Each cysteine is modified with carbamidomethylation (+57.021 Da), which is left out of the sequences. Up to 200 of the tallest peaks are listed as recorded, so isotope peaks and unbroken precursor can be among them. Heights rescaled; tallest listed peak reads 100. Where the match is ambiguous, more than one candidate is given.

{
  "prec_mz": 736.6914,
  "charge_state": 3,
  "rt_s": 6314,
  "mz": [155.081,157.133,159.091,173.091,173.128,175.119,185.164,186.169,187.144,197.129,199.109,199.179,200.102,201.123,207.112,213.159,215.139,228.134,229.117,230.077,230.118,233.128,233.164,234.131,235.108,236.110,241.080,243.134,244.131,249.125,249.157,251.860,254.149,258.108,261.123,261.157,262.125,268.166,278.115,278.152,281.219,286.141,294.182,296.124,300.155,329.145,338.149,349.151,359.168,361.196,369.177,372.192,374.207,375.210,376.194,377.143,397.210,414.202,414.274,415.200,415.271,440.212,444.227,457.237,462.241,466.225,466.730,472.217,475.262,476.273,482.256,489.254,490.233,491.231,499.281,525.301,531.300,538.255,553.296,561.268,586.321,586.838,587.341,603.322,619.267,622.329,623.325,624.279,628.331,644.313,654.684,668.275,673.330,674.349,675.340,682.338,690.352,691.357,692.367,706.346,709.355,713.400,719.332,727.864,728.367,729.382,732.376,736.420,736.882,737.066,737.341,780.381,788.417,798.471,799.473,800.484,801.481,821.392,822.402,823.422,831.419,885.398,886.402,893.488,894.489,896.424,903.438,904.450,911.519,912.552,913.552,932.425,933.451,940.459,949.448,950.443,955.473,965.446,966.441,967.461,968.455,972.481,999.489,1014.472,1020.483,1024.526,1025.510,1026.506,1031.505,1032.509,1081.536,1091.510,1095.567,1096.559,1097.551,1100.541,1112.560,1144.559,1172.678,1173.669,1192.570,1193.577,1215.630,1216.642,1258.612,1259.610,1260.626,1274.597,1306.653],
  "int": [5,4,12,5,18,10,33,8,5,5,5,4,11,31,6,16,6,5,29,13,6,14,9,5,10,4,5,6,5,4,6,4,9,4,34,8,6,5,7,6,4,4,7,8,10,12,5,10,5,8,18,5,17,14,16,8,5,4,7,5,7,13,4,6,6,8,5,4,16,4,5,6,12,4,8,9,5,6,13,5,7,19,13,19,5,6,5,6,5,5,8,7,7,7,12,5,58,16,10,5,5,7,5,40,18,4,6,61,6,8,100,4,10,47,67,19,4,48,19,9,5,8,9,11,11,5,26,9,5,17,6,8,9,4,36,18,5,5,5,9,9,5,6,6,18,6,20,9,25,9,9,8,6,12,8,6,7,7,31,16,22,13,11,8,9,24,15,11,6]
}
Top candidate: GGDFLEGNIITAAQMSQVNSR (confidence 99%)
Precursor error: -5.3 ppm
Bond coverage: 15 of 20
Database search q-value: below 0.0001
Precursor neutral mass: 2207.052 Da
Stretches of unproven order: G1-D3, G7-I9, N19-S20
Fragment annotation: 175.119 [y1], 230.077 [b3], 244.131 [int(TAA)], 349.151 [a4], 359.168 [y3-NH3], 376.194 [y3], 377.143 [b4], 466.225 [y8-H2O(2+)], 466.730 [y8-H2O(2+) iso1], 472.217 [b5-H2O], 475.262 [y4], 490.233 [b5], 491.231 [b5 iso1], 603.322 [y5], 619.267 [b6], 673.330 [y6-NH3], 690.352 [y6], 691.357 [y6 iso1], 821.392 [y7], 822.402 [y7 iso1], 885.398 [b9-H2O], 886.402 [b9-NH3], 903.438 [b9], 932.425 [y8-NH3], 949.448 [y8], 950.443 [y8 iso1], 999.489 [b10-NH3], 1020.483 [y9], 1091.510 [y10], 1100.541 [b11-NH3], 1192.570 [y11], 1193.577 [y11 iso1], 1259.610 [b13]
Further peaks fit a co-eluting peptide: DLAPYLPSVTPGLK, 2+, precursor 735.91. Ions: 229.117 [b2], 300.155 [b3], 397.210 [b4], 414.274 [y4], 798.471 [y8]

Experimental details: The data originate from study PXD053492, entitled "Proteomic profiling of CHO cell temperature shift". Derived from Cricetulus griseus. Experimental condition: strain: CHO-K1 (monoclonal antibody producing); material: cells; medium: SFM-II; treatment: temperature shift to 31 °C. The protease here was trypsin. Data were collected with HCD fragmentation on Orbitrap Eclipse.